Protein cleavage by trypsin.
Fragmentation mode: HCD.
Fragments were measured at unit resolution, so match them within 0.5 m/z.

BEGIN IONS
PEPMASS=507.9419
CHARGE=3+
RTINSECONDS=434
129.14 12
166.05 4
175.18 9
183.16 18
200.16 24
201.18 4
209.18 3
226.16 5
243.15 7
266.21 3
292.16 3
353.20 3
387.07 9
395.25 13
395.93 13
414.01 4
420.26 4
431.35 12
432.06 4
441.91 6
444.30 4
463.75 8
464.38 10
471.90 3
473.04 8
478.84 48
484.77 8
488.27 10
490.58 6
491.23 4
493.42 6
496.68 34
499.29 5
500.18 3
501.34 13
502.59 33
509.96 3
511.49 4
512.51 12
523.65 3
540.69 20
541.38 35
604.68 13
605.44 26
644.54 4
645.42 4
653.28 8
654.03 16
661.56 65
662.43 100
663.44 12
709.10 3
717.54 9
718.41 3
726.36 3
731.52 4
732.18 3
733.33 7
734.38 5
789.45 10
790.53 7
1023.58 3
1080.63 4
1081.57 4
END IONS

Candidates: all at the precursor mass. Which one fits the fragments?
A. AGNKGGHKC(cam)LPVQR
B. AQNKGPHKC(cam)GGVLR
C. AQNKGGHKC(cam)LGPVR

Choice B, AQNKGPHKC(cam)GGVLR. Tally of matched b and y ions: 10 for A, 20 for B and 13 for C.

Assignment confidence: near certain
Ion assignments: 175.18 is y1 | 444.30 is y4 | 501.34 is y5 | 789.45 is y7 | 395.25 is y7(2+) | 463.75 is y8(2+) | 1023.58 is y9 | 512.51 is y9(2+) | 1080.63 is y10 | 540.69 is y10(2+) | 604.68 is y11(2+) | 200.16 is b2 | 499.29 is b5 | 733.33 is b7 | 431.35 is b8(2+) | 511.49 is b9(2+) | 183.16 is b2-17 | 661.56 is y6 or y12(2+) | 1081.57 is y10 isotope